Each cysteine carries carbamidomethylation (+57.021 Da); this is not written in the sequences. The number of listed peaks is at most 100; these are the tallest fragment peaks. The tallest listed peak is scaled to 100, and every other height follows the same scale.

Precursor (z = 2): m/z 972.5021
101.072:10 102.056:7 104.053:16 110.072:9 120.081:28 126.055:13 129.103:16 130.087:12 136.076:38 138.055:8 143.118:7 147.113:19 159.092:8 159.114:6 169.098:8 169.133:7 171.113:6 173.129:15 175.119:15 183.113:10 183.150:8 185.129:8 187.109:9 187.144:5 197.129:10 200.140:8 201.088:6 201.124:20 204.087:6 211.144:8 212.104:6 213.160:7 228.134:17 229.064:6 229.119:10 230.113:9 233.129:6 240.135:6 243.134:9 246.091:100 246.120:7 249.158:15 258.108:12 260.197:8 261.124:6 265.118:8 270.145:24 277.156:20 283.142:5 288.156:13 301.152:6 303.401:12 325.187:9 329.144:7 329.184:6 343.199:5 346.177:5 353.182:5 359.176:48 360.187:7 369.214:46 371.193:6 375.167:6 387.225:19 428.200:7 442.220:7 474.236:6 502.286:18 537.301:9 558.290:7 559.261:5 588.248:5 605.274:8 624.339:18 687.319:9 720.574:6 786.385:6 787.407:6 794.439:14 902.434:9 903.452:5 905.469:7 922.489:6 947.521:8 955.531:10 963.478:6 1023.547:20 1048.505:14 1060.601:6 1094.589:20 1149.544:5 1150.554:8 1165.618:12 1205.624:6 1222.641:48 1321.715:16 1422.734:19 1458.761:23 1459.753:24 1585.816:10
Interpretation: MNIYTVGAATQGLSNYLK, 99%
Modifications: none
Chemical formula: C86H138N22O27S
Cleavages seen: 14 of 17
Neutral mass: 1942.990 Da
Peak labels: [(101.072, "imm. Q"), (104.053, "imm. M"), (129.103, "y1-H2O"), (130.087, "y1-NH3"), (136.076, "imm. Y"), (147.113, "y1"), (228.134, "VGA internal"), (229.064, "b2-NH3"), (246.091, "b2"), (260.197, "y2"), (283.142, "ATQ-H2O internal"), (301.152, "ATQ internal"), (329.184, "TVGA internal"), (359.176, "b3"), (537.301, "y4"), (605.274, "b5-H2O"), (624.339, "y5"), (794.439, "y7"), (903.452, "b9-H2O"), (905.469, "y8-NH3"), (922.489, "y8"), (963.478, "precursor-H2O²⁺"), (1023.547, "y9"), (1094.589, "y10"), (1150.554, "b11"), (1165.618, "y11"), (1205.624, "y12-NH3"), (1222.641, "y12"), (1321.715, "y13"), (1422.734, "y14"), (1585.816, "y15")]

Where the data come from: The digest was prepared with trypsin. How were the ions fragmented? By HCD.